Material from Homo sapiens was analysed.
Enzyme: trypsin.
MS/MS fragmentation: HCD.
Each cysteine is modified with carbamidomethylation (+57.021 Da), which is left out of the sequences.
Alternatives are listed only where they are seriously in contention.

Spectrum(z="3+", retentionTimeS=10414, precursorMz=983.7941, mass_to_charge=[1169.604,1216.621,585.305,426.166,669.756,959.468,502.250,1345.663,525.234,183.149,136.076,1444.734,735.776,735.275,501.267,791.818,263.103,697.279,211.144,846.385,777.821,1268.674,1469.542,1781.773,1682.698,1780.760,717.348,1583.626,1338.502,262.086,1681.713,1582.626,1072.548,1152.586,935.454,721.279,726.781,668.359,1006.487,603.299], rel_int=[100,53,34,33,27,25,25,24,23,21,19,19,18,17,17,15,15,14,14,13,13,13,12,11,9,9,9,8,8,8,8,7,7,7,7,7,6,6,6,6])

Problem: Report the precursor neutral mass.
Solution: Neutral mass: 2948.360 Da; formula: (m/z − 1.00728) × 3.

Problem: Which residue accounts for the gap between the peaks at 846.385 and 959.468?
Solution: Spacing 113.083 -> leucine or isoleucine (L/I), residue mass 113.084.

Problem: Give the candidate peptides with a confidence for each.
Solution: CTSGGYYRYDDMLVVPIIENTPEEK (almost certain)

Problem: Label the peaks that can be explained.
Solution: 1169.60 [y10]; 585.31 [y10²⁺]; 669.76 [b11²⁺]; 959.47 [y8]; 502.25 [y4]; 183.15 [internal PI-CO]; 136.08 [imm. Y]; 735.78 [b12²⁺ M+1]; 735.28 [b12²⁺]; 791.82 [b13²⁺]; 211.14 [internal PI]; 846.39 [y7]; 1268.67 [y11]; 1469.54 [b12]; 1781.77 [b15 M+1]; 1780.76 [b15]; 717.35 [y6]; 1583.63 [b13 M+1]; 1338.50 [b11]; 262.09 [b2]; 1681.71 [b14]; 1582.63 [b13]; 1072.55 [y9]; 1152.59 [y10-NH3]; 668.36 [internal PIIENT]; 603.30 [y5]

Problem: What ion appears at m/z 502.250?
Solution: The peak at m/z 502.250 is y4: the last 4 residues (PEEK), charge 1+.

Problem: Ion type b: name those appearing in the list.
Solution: b2, b11, b12, b13, b14 and b15.

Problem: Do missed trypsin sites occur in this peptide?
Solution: Count: 1. Location: after R8.

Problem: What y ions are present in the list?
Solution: y4, y5, y6, y7, y8, y9, y10 and y11.